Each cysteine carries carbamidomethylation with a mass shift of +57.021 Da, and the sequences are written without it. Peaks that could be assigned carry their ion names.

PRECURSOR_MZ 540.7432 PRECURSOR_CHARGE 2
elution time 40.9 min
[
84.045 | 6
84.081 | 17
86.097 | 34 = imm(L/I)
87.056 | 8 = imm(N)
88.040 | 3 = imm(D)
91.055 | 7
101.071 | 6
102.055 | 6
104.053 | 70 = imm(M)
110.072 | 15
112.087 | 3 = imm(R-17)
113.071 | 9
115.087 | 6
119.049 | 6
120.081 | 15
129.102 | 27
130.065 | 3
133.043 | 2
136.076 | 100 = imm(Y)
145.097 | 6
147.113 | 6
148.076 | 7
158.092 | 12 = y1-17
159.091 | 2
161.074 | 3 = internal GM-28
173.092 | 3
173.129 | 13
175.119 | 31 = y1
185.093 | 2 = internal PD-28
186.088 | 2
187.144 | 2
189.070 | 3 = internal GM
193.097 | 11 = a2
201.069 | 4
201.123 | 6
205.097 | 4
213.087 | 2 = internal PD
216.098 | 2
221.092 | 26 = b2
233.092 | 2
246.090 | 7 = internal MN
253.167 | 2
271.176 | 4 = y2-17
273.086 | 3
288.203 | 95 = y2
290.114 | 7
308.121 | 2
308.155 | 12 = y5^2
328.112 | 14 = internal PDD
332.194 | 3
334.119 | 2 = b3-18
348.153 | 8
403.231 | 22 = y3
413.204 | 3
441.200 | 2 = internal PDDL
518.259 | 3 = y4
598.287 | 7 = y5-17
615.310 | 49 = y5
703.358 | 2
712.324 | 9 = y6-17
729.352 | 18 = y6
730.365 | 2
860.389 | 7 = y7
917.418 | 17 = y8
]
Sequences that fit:
  YGMNPDDLR, 99%
Modifications: none
Chemical formula: C45H69N13O16S
Monoisotopic mass: 1079.4706 Da
Explained intensity: 73%
Residues whose order the peaks leave open: none

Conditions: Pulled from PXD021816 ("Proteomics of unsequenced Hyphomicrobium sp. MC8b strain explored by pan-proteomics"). The sample comes from Hyphomicrobium sp. MC8b. Experimental condition: strain: MC8b; material: cells; medium: mineral minimal medium; time: exponential phase; genome: PRJEB40967. Protein cleavage by trypsin. What were the spectra measured on? Q Exactive HF.